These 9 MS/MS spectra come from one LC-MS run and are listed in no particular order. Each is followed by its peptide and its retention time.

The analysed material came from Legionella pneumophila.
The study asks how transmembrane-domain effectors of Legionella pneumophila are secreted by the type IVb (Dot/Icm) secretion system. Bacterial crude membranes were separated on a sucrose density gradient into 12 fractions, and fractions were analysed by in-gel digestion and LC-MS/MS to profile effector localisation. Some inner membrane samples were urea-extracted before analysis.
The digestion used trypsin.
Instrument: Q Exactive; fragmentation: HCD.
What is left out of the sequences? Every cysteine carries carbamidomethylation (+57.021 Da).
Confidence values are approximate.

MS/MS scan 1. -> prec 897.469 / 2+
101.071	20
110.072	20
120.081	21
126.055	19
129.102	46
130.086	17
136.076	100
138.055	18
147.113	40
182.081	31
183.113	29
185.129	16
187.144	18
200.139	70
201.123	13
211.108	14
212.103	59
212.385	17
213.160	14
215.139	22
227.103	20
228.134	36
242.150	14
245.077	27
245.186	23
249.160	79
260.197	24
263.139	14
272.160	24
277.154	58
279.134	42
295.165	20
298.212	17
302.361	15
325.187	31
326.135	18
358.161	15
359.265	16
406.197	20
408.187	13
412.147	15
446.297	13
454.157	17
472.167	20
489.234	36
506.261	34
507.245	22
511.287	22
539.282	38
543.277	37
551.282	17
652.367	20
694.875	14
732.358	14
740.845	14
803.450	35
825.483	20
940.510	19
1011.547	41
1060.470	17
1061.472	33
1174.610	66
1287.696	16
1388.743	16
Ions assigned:
mz,ion
147.113,y1
260.197,y2
359.265,y3
446.297,y4
825.483,y7
940.510,y8
1011.547,y9
1174.610,y10
1287.696,y11
1388.743,y12
694.875,y12²⁺
277.154,b2
406.197,b3
507.245,b4
129.102,y1-H2O
130.086,y1-NH3
489.234,b4-H2O
249.160,a2
110.072,immonium H
136.076,immonium Y
Match: LYETLYADHLESVIK [almost certain, 99%]
Recorded at 35.5 min

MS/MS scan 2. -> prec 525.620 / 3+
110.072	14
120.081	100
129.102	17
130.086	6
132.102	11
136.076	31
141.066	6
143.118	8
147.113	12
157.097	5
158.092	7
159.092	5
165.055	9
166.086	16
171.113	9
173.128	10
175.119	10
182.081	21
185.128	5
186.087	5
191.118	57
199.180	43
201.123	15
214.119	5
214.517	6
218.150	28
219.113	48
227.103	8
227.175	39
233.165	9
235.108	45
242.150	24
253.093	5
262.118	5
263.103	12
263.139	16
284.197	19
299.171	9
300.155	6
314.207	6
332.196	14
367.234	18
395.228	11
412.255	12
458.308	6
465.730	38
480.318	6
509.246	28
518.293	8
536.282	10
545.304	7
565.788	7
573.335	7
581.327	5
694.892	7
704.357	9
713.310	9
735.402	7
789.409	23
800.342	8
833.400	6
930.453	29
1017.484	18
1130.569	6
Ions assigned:
mz,ion
147.113,y1
218.150,y2
518.293,y5
704.357,y7
833.400,y8
930.453,y9
465.730,y9²⁺
1017.484,y10
509.246,y10²⁺
1130.569,y11
565.788,y11²⁺
219.113,b2
332.196,b3
129.102,y1-H2O
130.086,y1-NH3
201.123,y2-NH3
191.118,a2
199.180,internal-IL-CO
227.103,internal-PE
227.175,internal-IL
314.207,internal-LLS
120.081,immonium F
Match: AFILLSPEADKGDAK [almost certain, 99%]
Recorded at 29.8 min

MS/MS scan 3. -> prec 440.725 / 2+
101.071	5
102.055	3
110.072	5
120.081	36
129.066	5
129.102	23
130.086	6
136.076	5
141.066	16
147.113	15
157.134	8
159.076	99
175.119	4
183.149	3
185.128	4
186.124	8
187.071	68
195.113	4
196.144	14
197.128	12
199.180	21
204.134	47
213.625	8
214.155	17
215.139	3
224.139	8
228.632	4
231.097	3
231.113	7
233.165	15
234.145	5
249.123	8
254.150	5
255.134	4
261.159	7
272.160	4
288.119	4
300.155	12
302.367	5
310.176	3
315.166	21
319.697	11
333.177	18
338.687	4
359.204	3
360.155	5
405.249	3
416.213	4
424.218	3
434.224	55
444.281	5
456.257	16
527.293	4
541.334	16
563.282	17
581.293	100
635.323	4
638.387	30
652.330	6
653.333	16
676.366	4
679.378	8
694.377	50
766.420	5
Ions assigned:
mz,ion
147.113,y1
204.134,y2
333.177,y3
434.224,y4
581.293,y5
694.377,y6
187.071,b2
300.155,b3
129.102,y1-H2O
130.086,y1-NH3
186.124,y2-H2O
315.166,y3-H2O
416.213,y4-H2O
563.282,y5-H2O
676.366,y6-H2O
338.687,y6-H2O²⁺
159.076,a2
272.160,a3
157.134,internal-AL-CO
185.128,internal-AL
231.097,internal-TE
231.113,internal-FT-H2O
233.165,internal-LF-CO
249.123,internal-FT
261.159,internal-LF
288.119,internal-TEG
102.055,immonium E
120.081,immonium F
Match: DALFTEGK [almost certain, 99%]
Recorded at 19.6 min

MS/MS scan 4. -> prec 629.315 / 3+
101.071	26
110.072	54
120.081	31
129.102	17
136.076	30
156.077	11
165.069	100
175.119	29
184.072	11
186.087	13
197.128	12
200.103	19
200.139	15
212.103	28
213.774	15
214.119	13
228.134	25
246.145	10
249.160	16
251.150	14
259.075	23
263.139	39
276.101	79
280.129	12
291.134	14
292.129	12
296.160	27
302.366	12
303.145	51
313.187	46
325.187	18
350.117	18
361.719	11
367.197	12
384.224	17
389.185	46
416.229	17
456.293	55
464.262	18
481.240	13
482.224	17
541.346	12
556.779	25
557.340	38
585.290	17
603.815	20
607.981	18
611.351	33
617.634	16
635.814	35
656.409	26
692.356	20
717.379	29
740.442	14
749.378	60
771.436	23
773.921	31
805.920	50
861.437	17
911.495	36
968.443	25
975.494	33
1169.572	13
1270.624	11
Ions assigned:
mz,ion
175.119,y1
456.293,y4
557.340,y5
656.409,y6
771.436,y7
975.494,y9
556.779,y10²⁺
1169.572,y11
585.290,y11²⁺
1270.624,y12
635.814,y12²⁺
692.356,y13²⁺
749.378,y14²⁺
805.920,y15²⁺
276.101,b2
389.185,b3
911.495,y9-CH4SO
603.815,y12-CH4SO²⁺
717.379,y14-CH4SO²⁺
773.921,y15-CH4SO²⁺
861.437,y16-NH3²⁺
212.103,b2-CH4SO
259.075,b2-NH3
325.187,b3-CH4SO
607.981,precursor-CH4SO³⁺
200.139,internal-IN-CO
228.134,internal-IN
101.071,immonium Q
110.072,immonium H
Match: M[+15.9949]QINITGHGM[+15.9949]DVTPALR [almost certain, 99%]
Recorded at 23.1 min

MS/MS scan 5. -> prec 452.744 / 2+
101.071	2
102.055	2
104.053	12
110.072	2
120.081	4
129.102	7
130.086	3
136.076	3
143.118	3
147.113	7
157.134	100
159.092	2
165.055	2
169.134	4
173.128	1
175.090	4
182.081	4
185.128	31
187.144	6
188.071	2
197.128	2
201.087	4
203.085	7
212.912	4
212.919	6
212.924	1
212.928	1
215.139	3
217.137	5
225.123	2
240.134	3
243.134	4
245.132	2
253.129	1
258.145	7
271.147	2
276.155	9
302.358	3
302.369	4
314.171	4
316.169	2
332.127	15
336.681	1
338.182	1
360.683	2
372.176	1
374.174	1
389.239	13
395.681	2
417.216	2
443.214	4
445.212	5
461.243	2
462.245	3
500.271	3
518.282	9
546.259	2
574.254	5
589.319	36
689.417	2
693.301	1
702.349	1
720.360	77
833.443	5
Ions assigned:
mz,ion
147.113,y1
276.155,y2
389.239,y3
518.282,y4
589.319,y5
720.360,y6
360.683,y6²⁺
833.443,y7
185.128,b2
316.169,b3
129.102,y1-H2O
130.086,y1-NH3
258.145,y2-H2O
500.271,y4-H2O
702.349,y6-H2O
157.134,a2
175.090,internal-MA-CO
201.087,internal-AE
203.085,internal-MA
215.139,internal-EL-CO
217.137,internal-LM-CO
225.123,internal-EL-H2O
243.134,internal-EL
245.132,internal-LM
314.171,internal-AEL
332.127,internal-MAE
372.176,internal-ELE
443.214,internal-AELE
445.212,internal-LMAE
102.055,immonium E
104.053,immonium M
Match: ALMAELEK [almost certain, 99%]
Recorded at 22.7 min

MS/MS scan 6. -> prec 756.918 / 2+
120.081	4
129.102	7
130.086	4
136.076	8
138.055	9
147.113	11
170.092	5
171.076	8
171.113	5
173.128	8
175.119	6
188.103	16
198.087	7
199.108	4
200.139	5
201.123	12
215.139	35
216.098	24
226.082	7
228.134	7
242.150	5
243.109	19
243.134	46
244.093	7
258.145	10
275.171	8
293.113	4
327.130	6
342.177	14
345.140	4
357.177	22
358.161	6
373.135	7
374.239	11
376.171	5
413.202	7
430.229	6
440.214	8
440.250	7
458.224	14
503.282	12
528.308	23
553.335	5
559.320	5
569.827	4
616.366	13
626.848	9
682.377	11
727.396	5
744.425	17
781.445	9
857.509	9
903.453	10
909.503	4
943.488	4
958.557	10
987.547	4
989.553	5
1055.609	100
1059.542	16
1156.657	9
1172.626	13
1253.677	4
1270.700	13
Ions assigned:
mz,ion
147.113,y1
275.171,y2
374.239,y3
503.282,y4
616.366,y5
744.425,y6
857.509,y7
958.557,y8
1055.609,y9
528.308,y9²⁺
1156.657,y10
1270.700,y11
243.134,b2
357.177,b3
458.224,b4
129.102,y1-H2O
130.086,y1-NH3
258.145,y2-NH3
727.396,y6-NH3
569.827,y10-H2O²⁺
1253.677,y11-NH3
626.848,y11-H2O²⁺
440.214,b4-H2O
215.139,a2
430.229,a4
171.113,internal-TP-CO
188.103,internal-NT-CO
198.087,internal-NT-H2O
199.108,internal-TP
200.139,internal-VQ-CO
216.098,internal-NT
226.082,internal-EN-H2O
228.134,internal-VQ
242.150,internal-IQ
244.093,internal-EN
327.130,internal-ENT-H2O
345.140,internal-ENT
440.250,internal-PTIQ
553.335,internal-PTIQL
682.377,internal-PTIQLE
Match: LENTPTIQLEVQK [almost certain, 99%]
Apparently also in the isolation window: NQVIGVATGDVGIDR (2+), giving y1 175.119, b2 243.109, b3 342.177, y5 559.320, y9 903.453, y11 1059.542, y12 1172.626
Recorded at 27.4 min

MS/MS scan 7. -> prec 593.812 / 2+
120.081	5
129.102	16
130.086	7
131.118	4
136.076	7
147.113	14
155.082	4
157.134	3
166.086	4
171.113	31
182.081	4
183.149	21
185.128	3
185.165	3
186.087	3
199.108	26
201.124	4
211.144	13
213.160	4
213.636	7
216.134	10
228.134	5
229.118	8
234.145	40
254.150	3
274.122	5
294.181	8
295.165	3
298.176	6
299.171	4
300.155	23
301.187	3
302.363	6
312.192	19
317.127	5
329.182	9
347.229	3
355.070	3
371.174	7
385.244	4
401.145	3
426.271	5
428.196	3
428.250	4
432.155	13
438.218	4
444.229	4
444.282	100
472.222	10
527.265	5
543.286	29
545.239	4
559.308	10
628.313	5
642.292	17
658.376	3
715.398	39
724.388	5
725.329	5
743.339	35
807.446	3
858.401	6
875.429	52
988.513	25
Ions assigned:
mz,ion
147.113,y1
234.145,y2
347.229,y3
444.282,y4
559.308,y5
658.376,y6
715.398,y7
875.429,y8
438.218,y8²⁺
988.513,y9
543.286,y10²⁺
199.108,b2
312.192,b3
472.222,b4
628.313,b6
743.339,b7
129.102,y1-H2O
130.086,y1-NH3
216.134,y2-H2O
426.271,y4-H2O
858.401,y8-NH3
294.181,b3-H2O
725.329,b7-H2O
171.113,a2
444.229,a4
183.149,internal-PL-CO
201.124,internal-LS
211.144,internal-PL
274.122,internal-LC
298.176,internal-PLS
317.127,internal-CGV
371.174,internal-PLC
428.196,internal-PLCG
432.155,internal-CGVD
527.265,internal-PLCGV
642.292,internal-PLCGVD
Match: TPLCGVDPLSK [almost certain, 99%]
Recorded at 26.0 min

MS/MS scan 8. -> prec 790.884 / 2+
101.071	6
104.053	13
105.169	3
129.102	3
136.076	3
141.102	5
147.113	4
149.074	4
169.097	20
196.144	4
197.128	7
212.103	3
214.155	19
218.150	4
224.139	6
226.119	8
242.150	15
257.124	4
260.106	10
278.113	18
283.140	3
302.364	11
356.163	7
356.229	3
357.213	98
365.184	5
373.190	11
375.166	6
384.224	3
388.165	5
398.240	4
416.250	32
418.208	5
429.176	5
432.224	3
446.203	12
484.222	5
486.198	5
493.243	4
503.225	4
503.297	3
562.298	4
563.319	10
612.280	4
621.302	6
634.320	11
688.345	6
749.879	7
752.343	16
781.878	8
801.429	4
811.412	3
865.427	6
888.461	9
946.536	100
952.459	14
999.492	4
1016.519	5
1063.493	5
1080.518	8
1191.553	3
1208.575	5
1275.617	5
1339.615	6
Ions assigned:
mz,ion
147.113,y1
218.150,y2
365.184,y3
493.243,y4
621.302,y5
752.343,y6
865.427,y7
952.459,y8
1080.518,y9
1208.575,y10
1339.615,y11
242.150,b2
373.190,b3
129.102,y1-H2O
688.345,y6-CH4SO
801.429,y7-CH4SO
888.461,y8-CH4SO
1016.519,y9-CH4SO
1063.493,y9-NH3
1191.553,y10-NH3
1275.617,y11-CH4SO
224.139,b2-H2O
356.163,b3-NH3
484.222,b4-NH3
612.280,b5-NH3
811.412,b7-H2O
101.071,a1
214.155,a2
781.878,precursor-H2O²⁺
388.165,internal-MQQ
104.053,immonium M
Match: QLMQQSIMQQM[+15.9949]AK [almost certain, 99%]
Recorded at 21.4 min

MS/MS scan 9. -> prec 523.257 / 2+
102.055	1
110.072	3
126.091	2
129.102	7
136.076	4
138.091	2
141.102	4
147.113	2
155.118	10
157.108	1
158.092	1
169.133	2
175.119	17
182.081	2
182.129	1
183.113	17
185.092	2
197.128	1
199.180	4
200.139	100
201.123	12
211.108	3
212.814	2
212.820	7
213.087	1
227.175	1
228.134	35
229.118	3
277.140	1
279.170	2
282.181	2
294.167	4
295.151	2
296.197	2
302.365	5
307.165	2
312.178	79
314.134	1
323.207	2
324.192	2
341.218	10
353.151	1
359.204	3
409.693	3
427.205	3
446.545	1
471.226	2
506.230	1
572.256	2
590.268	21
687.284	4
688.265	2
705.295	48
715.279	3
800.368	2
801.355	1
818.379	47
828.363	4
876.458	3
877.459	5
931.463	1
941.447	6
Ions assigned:
mz,ion
175.119,y1
312.178,y2
427.205,y3
590.268,y4
705.295,y5
353.151,y5²⁺
818.379,y6
409.693,y6²⁺
931.463,y7
228.134,b2
341.218,b3
157.108,y1-H2O
158.092,y1-NH3
294.167,y2-H2O
295.151,y2-NH3
572.256,y4-H2O
687.284,y5-H2O
688.265,y5-NH3
800.368,y6-H2O
801.355,y6-NH3
211.108,b2-NH3
323.207,b3-H2O
324.192,b3-NH3
200.139,a2
199.180,internal-LI-CO
201.123,internal-ID-CO
227.175,internal-LI
229.118,internal-ID
110.072,immonium H
136.076,immonium Y
Match: NLIDYDHR [almost certain, 99%]
Recorded at 16.4 min